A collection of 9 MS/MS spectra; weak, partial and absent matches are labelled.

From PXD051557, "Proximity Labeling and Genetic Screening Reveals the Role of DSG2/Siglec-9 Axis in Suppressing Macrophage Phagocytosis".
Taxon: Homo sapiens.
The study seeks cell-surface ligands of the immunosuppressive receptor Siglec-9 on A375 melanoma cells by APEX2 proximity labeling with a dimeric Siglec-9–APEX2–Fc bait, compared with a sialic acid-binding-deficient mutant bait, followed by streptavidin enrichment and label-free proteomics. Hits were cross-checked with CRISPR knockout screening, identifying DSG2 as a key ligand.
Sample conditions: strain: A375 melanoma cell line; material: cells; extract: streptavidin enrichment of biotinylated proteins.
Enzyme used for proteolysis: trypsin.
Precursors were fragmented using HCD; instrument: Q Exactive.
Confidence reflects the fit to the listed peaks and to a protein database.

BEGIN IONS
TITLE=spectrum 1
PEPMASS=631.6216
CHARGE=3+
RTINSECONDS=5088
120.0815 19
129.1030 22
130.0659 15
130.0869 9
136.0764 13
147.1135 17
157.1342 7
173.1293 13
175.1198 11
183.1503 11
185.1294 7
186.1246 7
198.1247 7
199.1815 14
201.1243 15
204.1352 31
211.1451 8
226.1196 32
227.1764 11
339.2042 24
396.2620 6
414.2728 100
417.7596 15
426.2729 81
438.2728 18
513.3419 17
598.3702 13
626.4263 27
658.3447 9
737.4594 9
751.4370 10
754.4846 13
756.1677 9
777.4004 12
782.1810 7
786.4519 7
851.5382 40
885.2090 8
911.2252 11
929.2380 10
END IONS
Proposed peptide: ATNESEDEIPQLVPIGK, carrying an iron(III) ion in place of three protons (+52.911 Da) at an undetermined site (0.90)
Explained peaks: y1 at 147.1135 | y2 at 204.1352 | y4 at 414.2728 | y5 at 513.3419 | y6 at 626.4263 | y7 at 754.4846 | y8 at 851.5382 | y8 2+ at 426.2729 | b8 at 929.2380 | y1-H2O at 129.1030 | y1-NH3 at 130.0869 | y2-H2O at 186.1246 | y4-H2O at 396.2620 | y7-NH3 at 737.4594 | y8-NH3 2+ at 417.7596 | b7-H2O at 782.1810 | b8-H2O at 911.2252 | int IP-CO at 183.1503 | int PQ-CO at 198.1247 | int IP at 211.1451 | int PQ at 226.1196 | int IPQ at 339.2042 | int PQLV at 438.2728

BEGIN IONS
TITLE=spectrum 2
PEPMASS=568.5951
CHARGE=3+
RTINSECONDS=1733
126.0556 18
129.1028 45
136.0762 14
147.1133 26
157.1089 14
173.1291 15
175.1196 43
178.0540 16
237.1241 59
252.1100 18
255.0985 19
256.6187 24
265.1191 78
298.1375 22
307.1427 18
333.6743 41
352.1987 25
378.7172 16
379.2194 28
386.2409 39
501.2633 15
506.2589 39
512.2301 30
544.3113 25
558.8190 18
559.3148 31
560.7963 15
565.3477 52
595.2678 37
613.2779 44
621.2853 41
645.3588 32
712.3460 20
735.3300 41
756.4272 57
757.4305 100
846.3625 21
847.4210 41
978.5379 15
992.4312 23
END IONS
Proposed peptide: HNLM(ox)TVEQNN(deam)GSSQK (0.98)
Mods: oxidation on M4 and deamidation on N10; Error: +3.2 ppm; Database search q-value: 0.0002; Order not shown by the fragments: H1-N2, L3-M4, E7-Q8, G11-Q14
Explained peaks: y1 at 147.1133 | y5 at 506.2589 | y6 at 621.2853 | y7 at 735.3300 | y9 at 992.4312 | b2 at 252.1100 | b4 at 512.2301 | b4 2+ at 256.6187 | b5 at 613.2779 | b5 2+ at 307.1427 | b6 at 712.3460 | y1-H2O at 129.1028 | y8-NH3 at 846.3625 | b5-H2O at 595.2678 | b5-H2O 2+ at 298.1375

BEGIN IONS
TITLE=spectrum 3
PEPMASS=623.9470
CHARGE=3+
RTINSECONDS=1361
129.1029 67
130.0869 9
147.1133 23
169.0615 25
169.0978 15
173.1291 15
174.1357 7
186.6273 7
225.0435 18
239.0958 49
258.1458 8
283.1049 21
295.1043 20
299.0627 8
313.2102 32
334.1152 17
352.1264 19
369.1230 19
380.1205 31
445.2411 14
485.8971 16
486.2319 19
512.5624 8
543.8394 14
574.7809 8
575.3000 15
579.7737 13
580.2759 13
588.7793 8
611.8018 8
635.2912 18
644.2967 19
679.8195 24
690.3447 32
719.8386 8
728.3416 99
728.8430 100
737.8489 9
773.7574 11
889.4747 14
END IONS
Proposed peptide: EGNNPAEN(-nh3)GDAKTDQAQK (0.40)
Explained peaks: y1 at 147.1133 | y6 at 690.3447 | y8 at 889.4747 | y8 2+ at 445.2411 | y11 2+ at 579.7737 | y12 2+ at 644.2967 | y13 2+ at 679.8195 | y14 2+ at 728.3416 | y1-H2O at 129.1029 | y1-NH3 at 130.0869 | y2-NH3 at 258.1458 | y12-H2O 2+ at 635.2912 | b2-H2O at 169.0615 | b3-H2O at 283.1049 | y11 2+ 13C at 580.2759 | y14 2+ 13C at 728.8430

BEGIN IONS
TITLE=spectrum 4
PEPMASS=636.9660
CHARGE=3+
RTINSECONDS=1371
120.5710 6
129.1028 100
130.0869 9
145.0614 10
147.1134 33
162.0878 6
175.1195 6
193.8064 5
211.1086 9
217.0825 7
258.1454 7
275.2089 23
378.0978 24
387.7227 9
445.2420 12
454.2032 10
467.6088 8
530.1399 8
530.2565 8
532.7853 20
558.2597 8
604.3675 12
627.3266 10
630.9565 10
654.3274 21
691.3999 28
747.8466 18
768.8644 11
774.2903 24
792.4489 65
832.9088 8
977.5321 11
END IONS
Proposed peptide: DEKNDN(deam)GASGQTSESIKK (0.95)
Mods: deamidation on N6; Error: +2.8 ppm; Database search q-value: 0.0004; Order not shown by the fragments: D1-E2, N4-D5, N6-G7, G10-Q11, E14-I16
Explained peaks: y1 at 147.1134 | y2 at 275.2089 | y5 at 604.3675 | y6 at 691.3999 | y7 at 792.4489 | y9 at 977.5321 | y10 2+ at 532.7853 | y13 2+ at 654.3274 | y15 2+ at 768.8644 | y16 2+ at 832.9088 | b7 at 774.2903 | y1-H2O at 129.1028 | y1-NH3 at 130.0869 | y7-H2O 2+ at 387.7227 | a2 at 217.0825 | parent-H2O 3+ at 630.9565 | int SG at 145.0614 | int EK at 258.1454

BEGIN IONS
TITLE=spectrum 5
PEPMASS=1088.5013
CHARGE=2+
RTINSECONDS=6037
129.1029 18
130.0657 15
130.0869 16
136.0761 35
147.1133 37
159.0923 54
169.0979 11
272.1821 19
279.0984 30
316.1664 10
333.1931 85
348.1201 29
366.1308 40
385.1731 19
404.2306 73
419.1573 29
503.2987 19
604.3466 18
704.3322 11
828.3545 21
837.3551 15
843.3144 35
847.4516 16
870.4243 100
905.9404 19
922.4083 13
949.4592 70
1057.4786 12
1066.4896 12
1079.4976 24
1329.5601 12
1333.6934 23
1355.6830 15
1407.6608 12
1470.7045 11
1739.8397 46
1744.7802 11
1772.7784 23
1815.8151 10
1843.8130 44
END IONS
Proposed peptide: YDSAPATDGSGTALGWTVAWK with a sodium ion in place of a proton (+21.982 Da) (unlocalised) (0.90)
Explained peaks: y1 at 147.1133 | y2 at 333.1931 | y3 at 404.2306 | y4 at 503.2987 | y5 at 604.3466 | y7 at 847.4516 | y13 at 1333.6934 | y14 at 1470.7045 | y17 at 1739.8397 | y17 2+ at 870.4243 | y18 2+ at 905.9404 | y19 2+ at 949.4592 | b2 at 279.0984 | b3 at 366.1308 | b8 at 843.3144 | b14 at 1329.5601 | b18 at 1772.7784 | b19 at 1843.8130 | y1-H2O at 129.1029 | y1-NH3 at 130.0869 | y2-NH3 at 316.1664 | b3-H2O at 348.1201 | b4-H2O at 419.1573 | a18 at 1744.7802 | a19 at 1815.8151 | parent-H2O 2+ at 1079.4976 | int AP at 169.0979 | Imm-Y at 136.0761 | Imm-W at 159.0923

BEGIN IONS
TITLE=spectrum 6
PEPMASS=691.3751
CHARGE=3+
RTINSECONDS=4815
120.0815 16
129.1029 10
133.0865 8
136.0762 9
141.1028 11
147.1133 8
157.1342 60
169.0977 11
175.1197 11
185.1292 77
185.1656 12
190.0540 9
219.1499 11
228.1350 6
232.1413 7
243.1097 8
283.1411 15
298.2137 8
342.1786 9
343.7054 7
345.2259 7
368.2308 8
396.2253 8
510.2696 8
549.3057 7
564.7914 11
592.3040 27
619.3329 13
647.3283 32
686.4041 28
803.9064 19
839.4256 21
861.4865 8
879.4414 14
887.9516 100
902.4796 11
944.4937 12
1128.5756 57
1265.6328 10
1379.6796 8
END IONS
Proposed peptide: AILPYTKVPDTDEISFLK, carrying a sodium ion in place of a proton (+21.982 Da) at an undetermined site (0.40)
Explained peaks: y1 at 147.1133 | y14 2+ at 839.4256 | y15 2+ at 887.9516 | y15 3+ at 592.3040 | y16 2+ at 944.4937 | b2 at 185.1292 | b3 at 298.2137 | y1-H2O at 129.1029 | y15-NH3 2+ at 879.4414 | a2 at 157.1342 | Imm-F at 120.0815 | Imm-Y at 136.0762

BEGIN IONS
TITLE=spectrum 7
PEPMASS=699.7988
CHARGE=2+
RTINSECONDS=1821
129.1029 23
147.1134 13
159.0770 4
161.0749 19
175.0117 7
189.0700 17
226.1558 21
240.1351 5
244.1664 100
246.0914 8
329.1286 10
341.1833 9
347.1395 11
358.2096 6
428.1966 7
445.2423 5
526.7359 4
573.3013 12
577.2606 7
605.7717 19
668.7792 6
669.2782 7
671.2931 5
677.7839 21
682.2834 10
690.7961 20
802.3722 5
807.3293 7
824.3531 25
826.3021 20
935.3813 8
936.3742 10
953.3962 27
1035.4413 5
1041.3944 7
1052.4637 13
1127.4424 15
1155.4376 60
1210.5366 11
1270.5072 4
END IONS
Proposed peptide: GMGTVEGGDQSNPK + a sodium ion in place of a proton (+21.982 Da) (site open) (0.90)
Explained peaks: y1 at 147.1134 | y2 at 244.1664 | y3 at 358.2096 | y4 at 445.2423 | y5 at 573.3013 | y8 at 824.3531 | y9 at 953.3962 | y10 at 1052.4637 | y10 2+ at 526.7359 | y11 2+ at 577.2606 | y12 at 1210.5366 | y12 2+ at 605.7717 | y13 2+ at 671.2931 | b2 at 189.0700 | b3 at 246.0914 | b4 at 347.1395 | b9 at 826.3021 | b11 at 1041.3944 | b12 at 1155.4376 | y1-H2O at 129.1029 | y2-H2O at 226.1558 | y3-NH3 at 341.1833 | y8-NH3 at 807.3293 | y9-H2O at 935.3813 | y9-NH3 at 936.3742 | y10-NH3 at 1035.4413 | b4-H2O at 329.1286 | b5-H2O at 428.1966 | a2 at 161.0749 | a12 at 1127.4424 | parent-H2O 2+ at 690.7961 | int GT at 159.0770

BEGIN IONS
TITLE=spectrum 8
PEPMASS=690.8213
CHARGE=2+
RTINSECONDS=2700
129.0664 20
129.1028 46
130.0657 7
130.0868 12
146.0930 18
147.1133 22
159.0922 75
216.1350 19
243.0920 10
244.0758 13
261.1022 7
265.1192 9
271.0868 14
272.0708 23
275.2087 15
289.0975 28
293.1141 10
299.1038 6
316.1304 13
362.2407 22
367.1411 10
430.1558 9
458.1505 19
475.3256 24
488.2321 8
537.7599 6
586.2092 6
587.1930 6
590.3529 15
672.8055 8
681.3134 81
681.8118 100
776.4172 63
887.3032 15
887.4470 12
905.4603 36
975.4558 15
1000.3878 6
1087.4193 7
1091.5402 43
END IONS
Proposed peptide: QC(cam)WEGEDLSKK picked at isotope +1 (0.99)
Mods: carbamidomethylation on C2; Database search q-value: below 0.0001; Order not shown by the fragments: Q1-C2, G5-E6
Explained peaks: y1 at 147.1133 | y2 at 275.2087 | y3 at 362.2407 | y4 at 475.3256 | y5 at 590.3529 | y7 at 776.4172 | y8 at 905.4603 | y9 at 1091.5402 | b2 at 289.0975 | y1-H2O at 129.1028 | y1-NH3 at 130.0868 | y8-H2O at 887.4470 | y9-NH3 2+ at 537.7599 | b2-H2O at 271.0868 | b2-NH3 at 272.0708 | b3-NH3 at 458.1505 | b4-H2O at 586.2092 | b4-NH3 at 587.1930 | b7-H2O at 887.3032 | b8-H2O at 1000.3878 | b9-H2O at 1087.4193 | a2 at 261.1022 | parent-H2O 2+ at 681.3134 | parent-NH3 2+ at 681.8118 | int SK at 216.1350 | int WE at 316.1304 | Imm-W at 159.0922

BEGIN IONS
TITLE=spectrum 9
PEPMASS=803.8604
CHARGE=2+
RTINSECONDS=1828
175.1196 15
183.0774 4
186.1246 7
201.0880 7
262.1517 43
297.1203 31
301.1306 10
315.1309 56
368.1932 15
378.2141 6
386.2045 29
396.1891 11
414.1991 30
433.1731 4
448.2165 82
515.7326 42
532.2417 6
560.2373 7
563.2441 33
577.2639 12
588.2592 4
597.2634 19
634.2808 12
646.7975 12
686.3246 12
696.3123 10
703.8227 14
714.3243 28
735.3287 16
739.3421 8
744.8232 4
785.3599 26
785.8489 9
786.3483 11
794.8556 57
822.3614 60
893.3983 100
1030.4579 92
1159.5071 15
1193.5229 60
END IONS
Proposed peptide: EANVYHASTAN(deam)GESR (0.99)
Mods: deamidation on N11; Error: +2.7 ppm; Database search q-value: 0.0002; Order not shown by the fragments: G12-E13
Explained peaks: y1 at 175.1196 | y2 at 262.1517 | y4 at 448.2165 | y5 at 563.2441 | y6 at 634.2808 | y7 at 735.3287 | y8 at 822.3614 | y9 at 893.3983 | y10 at 1030.4579 | y10 2+ at 515.7326 | y11 at 1193.5229 | y11 2+ at 597.2634 | y12 2+ at 646.7975 | y13 2+ at 703.8227 | y14 2+ at 739.3421 | b2 at 201.0880 | b3 at 315.1309 | b4 at 414.1991 | b5 at 577.2639 | b6 at 714.3243 | b7 at 785.3599 | b11 at 1159.5071 | y11-H2O 2+ at 588.2592 | b2-H2O at 183.0774 | b3-H2O at 297.1203 | b4-H2O at 396.1891 | b5-NH3 at 560.2373 | b6-H2O at 696.3123 | a4 at 386.2045 | a6 at 686.3246 | parent-H2O 2+ at 794.8556 | int YH at 301.1306